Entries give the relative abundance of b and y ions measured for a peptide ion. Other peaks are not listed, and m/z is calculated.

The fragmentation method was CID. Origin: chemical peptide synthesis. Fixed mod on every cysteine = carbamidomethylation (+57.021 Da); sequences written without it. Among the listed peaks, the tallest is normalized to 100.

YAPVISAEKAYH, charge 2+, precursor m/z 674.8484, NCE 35
235.11	1	b2
319.14	1	y2
390.18	2	y3
403.20	1	y7^2
431.23	3	b4
459.74	2	y8^2
509.27	1	y9^2
515.78	3	b10^2
518.27	3	y4
544.31	10	b5
557.80	100	y10^2
593.32	4	y11^2
597.31	1	b11^2
631.34	3	b6
647.31	4	y5
718.35	3	y6
805.38	14	y7
831.42	1	b8
918.47	10	y8
959.52	3	b9
1017.54	1	y9
1030.56	2	b10
1114.59	4	y10
1193.62	9	b11

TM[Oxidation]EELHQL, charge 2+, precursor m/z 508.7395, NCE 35
249.09	25	b2
260.16	8	y2
378.13	15	b3
379.16	16	b6^2
384.70	2	y6^2
397.22	47	y3
443.19	100	b7^2
458.22	15	y7^2
620.26	8	b5
639.35	17	y5
757.32	17	b6
768.39	93	y6
885.38	2	b7
915.42	2	y7

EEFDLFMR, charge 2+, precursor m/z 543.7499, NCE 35
306.16	42	y2
414.71	25	y6^2
453.23	100	y3
521.19	75	b4
566.31	17	y4
634.27	33	b5
681.34	8	y5
828.41	8	y6

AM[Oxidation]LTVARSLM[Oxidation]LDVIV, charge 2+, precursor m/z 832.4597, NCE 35
553.79	2	b10^2
603.32	2	b6
610.33	2	b11^2
666.88	1	y12^2
667.84	33	b12^2
717.38	100	b13^2
759.42	5	b7
773.92	57	b14^2
959.53	3	b9
1106.57	3	b10
1219.65	3	b11
1334.68	3	b12
1433.75	5	b13